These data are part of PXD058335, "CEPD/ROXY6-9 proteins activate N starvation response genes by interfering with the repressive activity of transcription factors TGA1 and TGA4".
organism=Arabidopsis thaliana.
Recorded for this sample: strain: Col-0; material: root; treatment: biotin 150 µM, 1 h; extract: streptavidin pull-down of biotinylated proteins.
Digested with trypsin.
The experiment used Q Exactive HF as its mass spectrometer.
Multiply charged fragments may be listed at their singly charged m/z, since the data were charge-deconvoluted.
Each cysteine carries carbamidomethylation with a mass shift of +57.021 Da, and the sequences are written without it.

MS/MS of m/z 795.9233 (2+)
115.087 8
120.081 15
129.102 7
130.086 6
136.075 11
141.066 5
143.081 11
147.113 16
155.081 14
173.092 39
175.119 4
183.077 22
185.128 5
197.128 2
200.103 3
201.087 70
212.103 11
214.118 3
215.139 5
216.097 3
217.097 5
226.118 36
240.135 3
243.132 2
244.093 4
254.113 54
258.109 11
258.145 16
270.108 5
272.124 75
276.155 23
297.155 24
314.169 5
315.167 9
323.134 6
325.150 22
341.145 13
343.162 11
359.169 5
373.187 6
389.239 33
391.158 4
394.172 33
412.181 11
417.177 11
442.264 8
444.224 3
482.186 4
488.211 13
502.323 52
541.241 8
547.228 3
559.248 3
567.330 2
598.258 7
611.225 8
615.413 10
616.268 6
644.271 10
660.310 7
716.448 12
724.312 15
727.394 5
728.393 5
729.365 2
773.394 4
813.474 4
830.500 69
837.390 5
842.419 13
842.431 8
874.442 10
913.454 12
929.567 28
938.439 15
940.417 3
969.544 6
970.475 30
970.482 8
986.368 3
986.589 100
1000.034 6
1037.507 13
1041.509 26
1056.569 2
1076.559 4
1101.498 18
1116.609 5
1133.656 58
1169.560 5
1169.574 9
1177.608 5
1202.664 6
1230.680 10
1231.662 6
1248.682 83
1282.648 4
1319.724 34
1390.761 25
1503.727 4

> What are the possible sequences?
  EAAAS[Formyl]FGVNTILLEK, 90%

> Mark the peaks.
147.113 y1; 276.155 y2; 389.239 y3; 502.323 y4; 615.413 y5; 830.500 y7; 929.567 y8; 986.589 y9; 1133.656 y10; 567.330 y10^2+; 1248.682 y11; 1319.724 y12; 1390.761 y13; 201.087 b2; 272.124 b3; 343.162 b4; 129.102 y1-H2O; 130.086 y1-NH3; 258.145 y2-H2O; 813.474 y7-NH3; 1230.680 y11-H2O; 1231.662 y11-NH3; 183.077 b2-H2O; 254.113 b3-H2O; 325.150 b4-H2O; 644.271 b7-H2O; 173.092 a2; 315.167 a4; 115.087 internal-AA-CO; 143.081 internal-AA; 197.128 internal-TI-H2O; 214.118 internal-VN; 215.139 internal-TI; 216.097 internal-NT; 243.132 internal-LE; 258.109 internal-AAS[Formyl]; 442.264 internal-NTIL; 120.081 imm. F

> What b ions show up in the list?
b2, b3 and b4.

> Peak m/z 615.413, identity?
The peak at m/z 615.413 is assigned to y5, which represents the last 5 residues (ILLEK), charge 1+.

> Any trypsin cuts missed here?
No site was missed.